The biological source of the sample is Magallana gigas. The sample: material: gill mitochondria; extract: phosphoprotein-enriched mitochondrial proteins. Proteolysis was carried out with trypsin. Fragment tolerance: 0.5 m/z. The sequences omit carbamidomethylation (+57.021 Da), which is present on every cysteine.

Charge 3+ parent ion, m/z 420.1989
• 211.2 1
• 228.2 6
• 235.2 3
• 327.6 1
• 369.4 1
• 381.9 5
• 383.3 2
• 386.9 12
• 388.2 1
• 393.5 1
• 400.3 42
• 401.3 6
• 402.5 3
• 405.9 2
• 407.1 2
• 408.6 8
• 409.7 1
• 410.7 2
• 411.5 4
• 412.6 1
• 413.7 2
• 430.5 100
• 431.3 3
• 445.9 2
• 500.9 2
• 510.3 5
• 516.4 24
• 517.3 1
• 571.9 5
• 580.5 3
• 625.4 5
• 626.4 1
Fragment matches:
510.3: y4+
625.4: y5+ +D
430.5: y7++ +PH
516.4: y9++ +GD
580.5: y10++ +Q
400.3: b4+
401.3: b4+ 13C
626.4: y5+ 13C
Plausible peptides: {"VQGDPHDTYAR": "almost certain, 99%"}
Modified residues: none; Molecular formula: C53H79N17O19; Explained intensity: 72%; Cleavages seen: 5 of 10; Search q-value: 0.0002; Neutral mass: 1257.575 Da